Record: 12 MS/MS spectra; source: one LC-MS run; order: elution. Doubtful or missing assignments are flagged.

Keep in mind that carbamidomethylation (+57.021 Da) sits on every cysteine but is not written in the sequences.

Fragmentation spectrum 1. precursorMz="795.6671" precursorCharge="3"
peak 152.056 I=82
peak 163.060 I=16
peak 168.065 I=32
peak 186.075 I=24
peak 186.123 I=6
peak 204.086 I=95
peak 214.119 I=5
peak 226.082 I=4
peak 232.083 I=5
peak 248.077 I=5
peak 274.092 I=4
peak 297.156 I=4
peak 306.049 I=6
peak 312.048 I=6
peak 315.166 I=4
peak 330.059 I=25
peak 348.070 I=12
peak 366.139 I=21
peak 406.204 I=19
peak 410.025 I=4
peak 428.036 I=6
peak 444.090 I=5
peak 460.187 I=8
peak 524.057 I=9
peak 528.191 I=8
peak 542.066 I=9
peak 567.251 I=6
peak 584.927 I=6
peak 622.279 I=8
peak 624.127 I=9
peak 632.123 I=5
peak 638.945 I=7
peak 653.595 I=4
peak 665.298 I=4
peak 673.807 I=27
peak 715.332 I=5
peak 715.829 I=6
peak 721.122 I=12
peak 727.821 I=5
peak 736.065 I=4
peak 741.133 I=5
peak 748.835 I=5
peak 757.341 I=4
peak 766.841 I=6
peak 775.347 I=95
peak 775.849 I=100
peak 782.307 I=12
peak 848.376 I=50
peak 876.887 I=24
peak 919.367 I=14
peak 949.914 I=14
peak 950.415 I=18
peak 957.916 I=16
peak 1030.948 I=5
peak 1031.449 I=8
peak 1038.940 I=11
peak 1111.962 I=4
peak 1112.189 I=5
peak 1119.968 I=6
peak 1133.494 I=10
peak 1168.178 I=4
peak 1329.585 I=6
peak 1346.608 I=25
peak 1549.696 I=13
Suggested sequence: N[Glycan:HexNAc2Hex3Fuc1]VTLHCTDGSSR
Conf.: 0.90
Monoisotopic mass: 2383.9796 Da
Mass error: -0.0 ppm
Explained intensity: 69%
Assigned peaks: 406.20 y4+; 622.28 y6+ +TD; 782.31 y7+ +C; 919.37 y8+ +H; 460.19 y8++; 1133.49 y10+ +TL; 567.25 y10++; 214.12 b2+ +NV; 315.17 b3+ +T; 297.16 b3-H2O+; 186.12 a2+; 168.07 oxonium HexNAc-2H2O; 186.08 oxonium HexNAc-H2O; 204.09 oxonium HexNAc; 366.14 oxonium HexHexNAc; 528.19 oxonium Hex2HexNAc; 584.93 Y2+++; 638.95 Y3+++; 673.81 Y0++; 775.35 Y1++; 848.38 Y1+Fuc++; 876.89 Y2++; 949.91 Y2+Fuc++; 957.92 Y3++; 1038.94 Y4++; 1119.97 Y5++; 1346.61 Y0+; 1549.70 Y1+; 775.85 Y1++ 13C; 950.42 Y2+Fuc++ 13C

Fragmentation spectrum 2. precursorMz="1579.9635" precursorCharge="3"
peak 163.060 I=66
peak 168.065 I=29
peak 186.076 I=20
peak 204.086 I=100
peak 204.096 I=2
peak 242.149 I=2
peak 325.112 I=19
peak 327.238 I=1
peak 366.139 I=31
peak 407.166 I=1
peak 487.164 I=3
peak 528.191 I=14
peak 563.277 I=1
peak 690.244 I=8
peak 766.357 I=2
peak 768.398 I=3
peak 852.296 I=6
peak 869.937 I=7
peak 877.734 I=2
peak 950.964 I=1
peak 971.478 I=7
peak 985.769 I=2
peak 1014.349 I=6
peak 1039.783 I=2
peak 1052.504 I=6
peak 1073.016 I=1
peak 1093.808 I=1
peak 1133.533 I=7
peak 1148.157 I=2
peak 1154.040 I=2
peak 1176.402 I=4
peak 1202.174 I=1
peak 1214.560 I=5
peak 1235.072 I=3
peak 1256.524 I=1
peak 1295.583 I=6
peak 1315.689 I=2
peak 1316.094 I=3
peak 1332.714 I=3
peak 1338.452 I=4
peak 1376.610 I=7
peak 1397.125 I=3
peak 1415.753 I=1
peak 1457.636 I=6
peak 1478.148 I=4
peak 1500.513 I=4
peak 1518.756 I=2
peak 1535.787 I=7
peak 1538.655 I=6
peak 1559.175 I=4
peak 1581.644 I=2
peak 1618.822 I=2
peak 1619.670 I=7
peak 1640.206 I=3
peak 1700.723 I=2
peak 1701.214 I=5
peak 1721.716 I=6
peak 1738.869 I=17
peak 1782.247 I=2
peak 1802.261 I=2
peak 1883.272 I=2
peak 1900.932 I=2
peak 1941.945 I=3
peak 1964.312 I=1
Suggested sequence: unknown

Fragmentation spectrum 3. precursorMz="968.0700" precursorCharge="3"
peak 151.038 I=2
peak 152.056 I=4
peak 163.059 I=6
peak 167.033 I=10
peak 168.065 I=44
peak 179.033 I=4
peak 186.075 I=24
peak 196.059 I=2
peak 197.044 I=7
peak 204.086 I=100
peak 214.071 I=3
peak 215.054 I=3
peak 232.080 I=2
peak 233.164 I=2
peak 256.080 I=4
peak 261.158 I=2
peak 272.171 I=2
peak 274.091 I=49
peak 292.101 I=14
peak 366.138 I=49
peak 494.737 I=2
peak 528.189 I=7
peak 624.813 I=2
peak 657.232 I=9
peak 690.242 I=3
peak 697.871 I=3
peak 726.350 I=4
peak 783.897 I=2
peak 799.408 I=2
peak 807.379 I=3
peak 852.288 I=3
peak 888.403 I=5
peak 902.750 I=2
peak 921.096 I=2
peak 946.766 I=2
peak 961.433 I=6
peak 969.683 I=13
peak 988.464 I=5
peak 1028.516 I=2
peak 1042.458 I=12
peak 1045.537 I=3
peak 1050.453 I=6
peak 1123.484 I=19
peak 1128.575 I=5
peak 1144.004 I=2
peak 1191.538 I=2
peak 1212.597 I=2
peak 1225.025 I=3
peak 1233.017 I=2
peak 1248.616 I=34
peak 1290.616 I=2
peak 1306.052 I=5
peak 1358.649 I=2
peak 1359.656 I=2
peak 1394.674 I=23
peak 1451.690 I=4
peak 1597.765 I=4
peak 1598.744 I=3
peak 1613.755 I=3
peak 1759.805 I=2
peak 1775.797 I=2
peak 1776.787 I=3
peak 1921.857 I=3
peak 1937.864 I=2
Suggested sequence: FLPSN[Glycan:HexNAc3Hex5Fuc1NeuAc1]GSAPR
Conf.: 0.90
Monoisotopic mass: 2901.1908 Da
Mass error: -0.9 ppm
Explained intensity: 71%
Assigned peaks: 272.17 y2+ +PR; 261.16 b2+ +FL; 233.16 a2+; 168.07 oxonium HexNAc-2H2O; 186.08 oxonium HexNAc-H2O; 204.09 oxonium HexNAc; 274.09 oxonium NeuAc-H2O; 292.10 oxonium NeuAc; 366.14 oxonium HexHexNAc; 528.19 oxonium Hex2HexNAc; 624.81 Y1++; 657.23 oxonium HexHexNAcNeuAc; 726.35 Y2++; 807.38 Y3++; 888.40 Y4++; 1045.54 Y0+; 1248.62 Y1+; 1394.67 Y1+Fuc+; 1451.69 Y2+; 1597.77 Y2+Fuc+; 1613.76 Y3+; 1775.80 Y4+; 1937.86 Y5+; 1776.79 Y4+ 13C

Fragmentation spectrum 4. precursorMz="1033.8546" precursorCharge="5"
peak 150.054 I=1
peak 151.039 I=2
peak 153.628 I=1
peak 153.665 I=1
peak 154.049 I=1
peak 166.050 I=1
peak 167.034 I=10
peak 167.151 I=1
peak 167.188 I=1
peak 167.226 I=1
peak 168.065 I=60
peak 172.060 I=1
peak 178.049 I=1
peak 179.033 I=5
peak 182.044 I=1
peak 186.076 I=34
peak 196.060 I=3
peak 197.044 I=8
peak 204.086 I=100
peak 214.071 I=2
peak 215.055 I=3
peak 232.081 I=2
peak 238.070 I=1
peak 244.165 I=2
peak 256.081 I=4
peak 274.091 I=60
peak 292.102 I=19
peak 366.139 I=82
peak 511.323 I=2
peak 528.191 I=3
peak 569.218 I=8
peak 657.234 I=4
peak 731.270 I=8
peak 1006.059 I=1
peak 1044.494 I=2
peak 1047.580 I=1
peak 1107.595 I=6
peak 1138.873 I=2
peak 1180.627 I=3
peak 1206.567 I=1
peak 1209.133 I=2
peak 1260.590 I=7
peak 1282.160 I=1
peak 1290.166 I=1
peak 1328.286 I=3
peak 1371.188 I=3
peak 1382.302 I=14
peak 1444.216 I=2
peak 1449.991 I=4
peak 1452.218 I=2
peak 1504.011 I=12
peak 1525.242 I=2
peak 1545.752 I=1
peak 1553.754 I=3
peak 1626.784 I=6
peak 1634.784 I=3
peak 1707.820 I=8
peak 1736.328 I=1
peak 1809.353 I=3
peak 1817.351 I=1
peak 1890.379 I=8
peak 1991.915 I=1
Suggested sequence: no confident match

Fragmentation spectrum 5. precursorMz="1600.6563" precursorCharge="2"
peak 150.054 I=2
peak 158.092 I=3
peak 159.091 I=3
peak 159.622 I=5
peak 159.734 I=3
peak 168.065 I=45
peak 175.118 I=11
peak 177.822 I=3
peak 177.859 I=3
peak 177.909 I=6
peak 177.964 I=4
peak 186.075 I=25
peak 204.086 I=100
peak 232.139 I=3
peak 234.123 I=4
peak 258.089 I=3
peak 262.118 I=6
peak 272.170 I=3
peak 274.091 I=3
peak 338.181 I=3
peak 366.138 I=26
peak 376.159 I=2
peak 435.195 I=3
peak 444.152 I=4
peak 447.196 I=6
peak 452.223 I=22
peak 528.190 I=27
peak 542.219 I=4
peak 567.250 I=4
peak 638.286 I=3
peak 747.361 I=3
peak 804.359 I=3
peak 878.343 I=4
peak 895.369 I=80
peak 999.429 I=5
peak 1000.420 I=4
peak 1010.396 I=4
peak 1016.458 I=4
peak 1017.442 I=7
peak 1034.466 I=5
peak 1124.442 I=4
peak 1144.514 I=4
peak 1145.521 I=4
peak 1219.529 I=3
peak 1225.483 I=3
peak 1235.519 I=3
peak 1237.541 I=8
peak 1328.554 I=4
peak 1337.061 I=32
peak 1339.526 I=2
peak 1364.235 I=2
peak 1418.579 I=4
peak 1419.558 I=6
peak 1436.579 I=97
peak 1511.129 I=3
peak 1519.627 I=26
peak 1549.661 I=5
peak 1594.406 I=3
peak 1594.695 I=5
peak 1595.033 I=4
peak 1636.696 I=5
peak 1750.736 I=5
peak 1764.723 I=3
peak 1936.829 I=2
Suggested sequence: NFN[Glycan:HexNAc2Hex2]ASWNSIPNTNDPCADNYR
Conf.: 0.90
Monoisotopic mass: 3199.3048 Da
Mass error: -2.1 ppm
Explained intensity: 87%
Assigned peaks: 175.12 y1+ +R; 338.18 y2+ +Y; 452.22 y3+ +N; 567.25 y4+ +D; 638.29 y5+ +A; 895.37 y7+ +PC; 1010.40 y8+ +D; 1124.44 y9+ +N; 1225.48 y10+ +T; 1339.53 y11+ +N; 1436.58 y12+ +P; 1549.66 y13+ +I; 1636.70 y14+ +S; 1750.74 y15+ +N; 1936.83 y16+ +W; 262.12 b2+ +NF; 376.16 b3+ +N; 447.20 b4+ +A; 1034.47 b9+; 158.09 y1-NH3+; 435.20 y3-NH3+; 878.34 y7-NH3+; 1418.58 y12-H2O+; 1419.56 y12-NH3+; 1016.46 b9-H2O+; 1017.44 b9-NH3+; 234.12 a2+; 168.07 oxonium HexNAc-2H2O; 186.08 oxonium HexNAc-H2O; 204.09 oxonium HexNAc; 366.14 oxonium HexHexNAc; 528.19 oxonium Hex2HexNAc; 1235.52 Y0++; 1337.06 Y1++; 1519.63 Y3++; 258.09 internal-PC; 444.15 internal-DPCA; 542.22 internal-PNTND; 159.09 Imm-W

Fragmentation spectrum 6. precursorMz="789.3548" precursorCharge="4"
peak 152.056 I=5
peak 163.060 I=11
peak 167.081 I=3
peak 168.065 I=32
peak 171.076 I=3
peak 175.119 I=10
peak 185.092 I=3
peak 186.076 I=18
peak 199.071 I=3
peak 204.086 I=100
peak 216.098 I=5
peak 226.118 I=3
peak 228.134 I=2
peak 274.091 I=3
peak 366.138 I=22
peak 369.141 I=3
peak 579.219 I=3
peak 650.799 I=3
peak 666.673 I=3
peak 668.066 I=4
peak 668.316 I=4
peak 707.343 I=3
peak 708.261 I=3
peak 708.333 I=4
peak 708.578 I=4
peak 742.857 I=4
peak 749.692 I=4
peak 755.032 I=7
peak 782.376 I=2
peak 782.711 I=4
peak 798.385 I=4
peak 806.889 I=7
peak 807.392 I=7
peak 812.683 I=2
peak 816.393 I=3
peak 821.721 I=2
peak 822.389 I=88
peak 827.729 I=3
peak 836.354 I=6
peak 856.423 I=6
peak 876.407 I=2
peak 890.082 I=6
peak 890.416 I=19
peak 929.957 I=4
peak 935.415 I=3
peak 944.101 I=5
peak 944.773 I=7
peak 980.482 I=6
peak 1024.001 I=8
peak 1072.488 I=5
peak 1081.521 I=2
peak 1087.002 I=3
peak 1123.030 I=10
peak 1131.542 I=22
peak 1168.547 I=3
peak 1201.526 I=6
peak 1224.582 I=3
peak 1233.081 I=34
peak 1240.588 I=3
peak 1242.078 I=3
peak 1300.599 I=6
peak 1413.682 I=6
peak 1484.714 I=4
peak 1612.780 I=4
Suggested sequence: TN[Glycan:HexNAc2Hex3]STFVQALVEHVKEECDR
Conf.: 0.90
Monoisotopic mass: 3153.3919 Da
Mass error: -0.6 ppm
Explained intensity: 80%
Assigned peaks: 175.12 y1+ +R; 579.22 y4+ +ECD; 708.26 y5+ +E; 836.35 y6+ +K; 1072.49 y8+ +HV; 1201.53 y9+ +E; 1300.60 y10+ +V; 650.80 y10++; 1413.68 y11+ +L; 707.34 y11++; 1484.71 y12+ +A; 742.86 y12++; 1612.78 y13+ +Q; 806.89 y13++; 856.42 y14++ +V; 929.96 y15++ +F; 980.48 y16++ +T; 1024.00 y17++ +S; 216.10 b2+ +TN; 199.07 b2-NH3+; 168.07 oxonium HexNAc-2H2O; 186.08 oxonium HexNAc-H2O; 204.09 oxonium HexNAc; 366.14 oxonium HexHexNAc; 708.33 Y3++++; 822.39 Y1+++; 890.08 Y2+++; 944.10 Y3+++; 1131.54 Y0++; 1233.08 Y1++; 228.13 internal-VQ; 708.58 Y3++++ 13C; 807.39 y13++ 13C; 890.42 Y2+++ 13C

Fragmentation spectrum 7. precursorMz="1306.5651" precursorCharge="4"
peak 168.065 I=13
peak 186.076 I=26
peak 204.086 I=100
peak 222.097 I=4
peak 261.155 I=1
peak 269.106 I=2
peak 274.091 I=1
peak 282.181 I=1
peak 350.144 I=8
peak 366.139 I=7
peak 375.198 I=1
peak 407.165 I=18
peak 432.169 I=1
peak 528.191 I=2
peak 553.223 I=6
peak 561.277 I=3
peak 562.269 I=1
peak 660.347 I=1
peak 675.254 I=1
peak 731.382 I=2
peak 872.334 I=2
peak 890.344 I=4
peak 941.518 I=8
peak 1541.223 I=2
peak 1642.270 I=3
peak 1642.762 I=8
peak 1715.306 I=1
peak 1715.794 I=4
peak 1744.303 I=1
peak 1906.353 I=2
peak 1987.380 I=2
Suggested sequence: no peptide assigned

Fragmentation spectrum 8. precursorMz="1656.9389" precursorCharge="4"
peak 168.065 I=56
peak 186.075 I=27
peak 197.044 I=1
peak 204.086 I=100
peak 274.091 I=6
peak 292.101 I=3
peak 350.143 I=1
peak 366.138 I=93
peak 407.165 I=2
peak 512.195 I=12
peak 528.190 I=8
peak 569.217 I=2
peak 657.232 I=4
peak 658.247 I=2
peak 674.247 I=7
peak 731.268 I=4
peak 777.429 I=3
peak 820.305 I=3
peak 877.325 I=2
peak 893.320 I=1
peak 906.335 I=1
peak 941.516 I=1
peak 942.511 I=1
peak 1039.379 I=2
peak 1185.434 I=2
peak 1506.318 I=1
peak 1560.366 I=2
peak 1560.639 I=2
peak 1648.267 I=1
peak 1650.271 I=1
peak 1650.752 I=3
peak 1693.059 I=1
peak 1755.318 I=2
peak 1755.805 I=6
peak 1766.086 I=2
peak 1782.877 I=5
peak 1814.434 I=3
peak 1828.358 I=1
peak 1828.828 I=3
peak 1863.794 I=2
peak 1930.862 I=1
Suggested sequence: unidentified

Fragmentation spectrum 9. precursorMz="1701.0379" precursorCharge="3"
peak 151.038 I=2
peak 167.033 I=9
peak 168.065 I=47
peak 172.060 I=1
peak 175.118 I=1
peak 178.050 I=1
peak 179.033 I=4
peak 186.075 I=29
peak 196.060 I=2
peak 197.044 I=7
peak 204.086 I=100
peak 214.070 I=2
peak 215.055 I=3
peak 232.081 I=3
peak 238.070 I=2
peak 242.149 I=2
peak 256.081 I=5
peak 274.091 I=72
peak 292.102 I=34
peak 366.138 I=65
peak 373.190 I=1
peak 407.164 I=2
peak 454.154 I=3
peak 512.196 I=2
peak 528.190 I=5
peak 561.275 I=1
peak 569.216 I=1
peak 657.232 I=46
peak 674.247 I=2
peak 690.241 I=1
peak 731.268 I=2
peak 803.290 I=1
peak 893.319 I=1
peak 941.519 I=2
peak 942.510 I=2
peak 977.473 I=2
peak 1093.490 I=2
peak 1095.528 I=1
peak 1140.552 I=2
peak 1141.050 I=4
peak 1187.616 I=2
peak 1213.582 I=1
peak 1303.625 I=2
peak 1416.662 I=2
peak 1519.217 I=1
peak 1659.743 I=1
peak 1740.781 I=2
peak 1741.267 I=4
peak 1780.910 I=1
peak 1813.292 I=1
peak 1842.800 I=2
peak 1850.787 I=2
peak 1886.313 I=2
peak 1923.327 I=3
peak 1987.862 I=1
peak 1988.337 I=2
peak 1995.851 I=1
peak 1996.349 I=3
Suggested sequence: IQMLSFAGEPLPQNSSMAR, glycosylated (about 3024 Da of glycan, composition uncertain)
Conf.: 0.90
Assigned peaks: 175.12 y1+ +R; 242.15 b2+ +IQ; 373.19 b3+ +M; 977.47 b9+; 1187.62 b11+ +PL; 168.07 oxonium HexNAc-2H2O; 186.08 oxonium HexNAc-H2O; 204.09 oxonium HexNAc; 274.09 oxonium NeuAc-H2O; 292.10 oxonium NeuAc; 366.14 oxonium HexHexNAc; 512.20 oxonium HexHexNAcFuc; 528.19 oxonium Hex2HexNAc; 657.23 oxonium HexHexNAcNeuAc; 1140.55 Y1++; 1213.58 Y1+Fuc++; 1141.05 Y1++ 13C

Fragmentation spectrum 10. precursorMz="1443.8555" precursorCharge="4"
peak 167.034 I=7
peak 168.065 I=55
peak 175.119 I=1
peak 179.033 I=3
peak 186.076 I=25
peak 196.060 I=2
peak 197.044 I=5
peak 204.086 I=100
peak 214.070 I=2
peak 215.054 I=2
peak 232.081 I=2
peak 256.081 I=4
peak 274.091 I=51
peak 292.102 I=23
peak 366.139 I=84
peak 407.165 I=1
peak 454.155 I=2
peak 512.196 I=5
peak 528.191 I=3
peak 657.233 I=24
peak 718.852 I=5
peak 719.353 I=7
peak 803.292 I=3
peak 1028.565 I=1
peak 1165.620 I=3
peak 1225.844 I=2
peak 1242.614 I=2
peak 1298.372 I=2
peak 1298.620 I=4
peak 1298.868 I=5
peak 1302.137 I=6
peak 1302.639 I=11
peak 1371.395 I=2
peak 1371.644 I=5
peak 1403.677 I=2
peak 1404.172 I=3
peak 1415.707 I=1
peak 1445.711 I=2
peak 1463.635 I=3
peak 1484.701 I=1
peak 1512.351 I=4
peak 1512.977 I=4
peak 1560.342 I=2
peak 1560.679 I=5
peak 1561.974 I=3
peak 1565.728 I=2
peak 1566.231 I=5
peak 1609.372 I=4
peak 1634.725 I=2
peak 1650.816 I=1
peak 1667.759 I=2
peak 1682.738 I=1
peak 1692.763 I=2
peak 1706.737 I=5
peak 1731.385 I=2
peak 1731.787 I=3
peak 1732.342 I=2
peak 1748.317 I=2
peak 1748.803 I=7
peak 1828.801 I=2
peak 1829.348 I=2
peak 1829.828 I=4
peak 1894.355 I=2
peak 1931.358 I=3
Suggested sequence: no peptide assigned

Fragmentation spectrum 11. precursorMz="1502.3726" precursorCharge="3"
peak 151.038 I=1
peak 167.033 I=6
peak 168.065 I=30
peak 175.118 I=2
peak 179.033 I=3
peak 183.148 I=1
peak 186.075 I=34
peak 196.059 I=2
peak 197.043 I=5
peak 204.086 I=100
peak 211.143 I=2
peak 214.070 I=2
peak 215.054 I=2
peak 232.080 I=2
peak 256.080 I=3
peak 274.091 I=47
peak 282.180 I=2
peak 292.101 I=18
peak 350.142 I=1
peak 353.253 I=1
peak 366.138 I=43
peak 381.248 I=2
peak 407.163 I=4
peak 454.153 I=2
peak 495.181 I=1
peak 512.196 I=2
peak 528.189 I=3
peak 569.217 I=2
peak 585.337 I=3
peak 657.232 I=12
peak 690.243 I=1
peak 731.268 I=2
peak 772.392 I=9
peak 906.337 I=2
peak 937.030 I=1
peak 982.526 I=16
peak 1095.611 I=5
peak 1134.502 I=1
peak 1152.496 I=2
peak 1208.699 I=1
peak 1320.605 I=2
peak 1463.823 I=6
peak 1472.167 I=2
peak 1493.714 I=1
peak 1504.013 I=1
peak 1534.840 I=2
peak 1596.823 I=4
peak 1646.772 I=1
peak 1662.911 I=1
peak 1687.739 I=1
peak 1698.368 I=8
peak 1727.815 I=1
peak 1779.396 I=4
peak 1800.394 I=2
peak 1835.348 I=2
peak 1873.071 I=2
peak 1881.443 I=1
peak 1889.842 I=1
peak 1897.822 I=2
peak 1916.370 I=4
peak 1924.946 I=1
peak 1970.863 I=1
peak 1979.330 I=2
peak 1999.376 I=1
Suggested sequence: not identified

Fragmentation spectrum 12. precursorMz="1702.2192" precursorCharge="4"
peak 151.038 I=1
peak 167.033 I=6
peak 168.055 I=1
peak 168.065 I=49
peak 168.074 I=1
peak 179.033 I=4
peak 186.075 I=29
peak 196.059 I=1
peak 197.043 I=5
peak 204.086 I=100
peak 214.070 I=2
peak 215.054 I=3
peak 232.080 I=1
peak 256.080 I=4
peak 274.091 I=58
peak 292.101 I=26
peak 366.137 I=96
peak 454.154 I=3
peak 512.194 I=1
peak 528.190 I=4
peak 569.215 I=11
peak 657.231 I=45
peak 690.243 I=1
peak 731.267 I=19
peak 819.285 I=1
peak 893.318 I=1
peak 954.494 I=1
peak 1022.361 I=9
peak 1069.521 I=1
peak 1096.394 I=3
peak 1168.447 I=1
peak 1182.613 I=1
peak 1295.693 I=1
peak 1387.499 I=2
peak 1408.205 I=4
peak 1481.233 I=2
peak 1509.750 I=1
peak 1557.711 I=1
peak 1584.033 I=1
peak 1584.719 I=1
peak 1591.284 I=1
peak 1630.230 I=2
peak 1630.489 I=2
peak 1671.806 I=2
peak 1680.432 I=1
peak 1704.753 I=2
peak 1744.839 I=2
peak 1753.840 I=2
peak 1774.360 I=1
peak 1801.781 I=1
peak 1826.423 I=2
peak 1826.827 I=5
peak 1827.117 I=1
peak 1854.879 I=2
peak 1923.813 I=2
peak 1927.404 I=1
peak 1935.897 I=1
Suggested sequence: no reliable match

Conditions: Digestion protease: trypsin. Fragmentation = HCD.